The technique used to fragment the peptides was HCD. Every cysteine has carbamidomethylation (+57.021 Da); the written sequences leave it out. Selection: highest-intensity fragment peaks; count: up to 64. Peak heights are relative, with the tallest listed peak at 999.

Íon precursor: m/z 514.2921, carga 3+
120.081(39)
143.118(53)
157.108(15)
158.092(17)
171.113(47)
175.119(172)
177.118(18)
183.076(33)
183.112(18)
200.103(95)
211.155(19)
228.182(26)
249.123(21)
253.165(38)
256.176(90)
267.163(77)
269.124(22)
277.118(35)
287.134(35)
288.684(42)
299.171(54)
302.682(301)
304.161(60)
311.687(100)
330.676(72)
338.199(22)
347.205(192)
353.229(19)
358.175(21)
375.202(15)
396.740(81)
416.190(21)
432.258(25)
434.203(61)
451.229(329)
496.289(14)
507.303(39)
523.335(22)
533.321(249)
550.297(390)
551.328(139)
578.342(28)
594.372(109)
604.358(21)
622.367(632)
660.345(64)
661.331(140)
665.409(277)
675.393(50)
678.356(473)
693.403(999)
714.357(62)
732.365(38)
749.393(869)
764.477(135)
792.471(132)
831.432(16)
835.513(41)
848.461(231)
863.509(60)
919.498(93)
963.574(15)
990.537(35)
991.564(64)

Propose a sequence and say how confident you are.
{"RVPPTAAVAQVFER": 0.99}

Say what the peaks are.
120.081 is b2-NH3++, 143.118 is internal-AV-CO, 157.108 is y1-H2O, 158.092 is y1-NH3, 171.113 is internal-AV, 175.119 is y1, 177.118 is b3++, 200.103 is internal-AQ, 228.182 is a2, 249.123 is internal-FE-CO, 256.176 is b2, 267.163 is b5-H2O++, 277.118 is internal-FE, 287.134 is y2-NH3, 299.171 is internal-VAQ, 302.682 is b6-H2O++, 304.161 is y2, 311.687 is b6++, 330.676 is y5-H2O++, 338.199 is b7-H2O++, 347.205 is b7++, 353.229 is b3, 375.202 is y6++, 396.740 is b8++, 432.258 is b9++, 434.203 is y3-NH3, 451.229 is y3, 496.289 is b10++, 523.335 is a5, 533.321 is b5-H2O, 550.297 is y4, 551.328 is b5, 594.372 is a6, 604.358 is b6-H2O, 622.367 is b6, 660.345 is y5-H2O, 661.331 is y5-NH3, 665.409 is a7, 675.393 is b7-H2O, 678.356 is y5, 693.403 is b7, 732.365 is y6-NH3, 749.393 is y6, 764.477 is a8, 792.471 is b8, 831.432 is y7-NH3, 835.513 is a9, 848.461 is y7, 863.509 is b9, 919.498 is y8, 963.574 is a10, 990.537 is y9, 991.564 is b10

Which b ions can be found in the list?
b2, b3, b5, b6, b7, b8, b9 and b10.

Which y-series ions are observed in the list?
y1, y2, y3, y4, y5, y6, y7, y8 and y9.

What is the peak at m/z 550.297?
The ion observed at m/z 550.297 is y4. It represents the last 4 residues (VFER), charge 1+.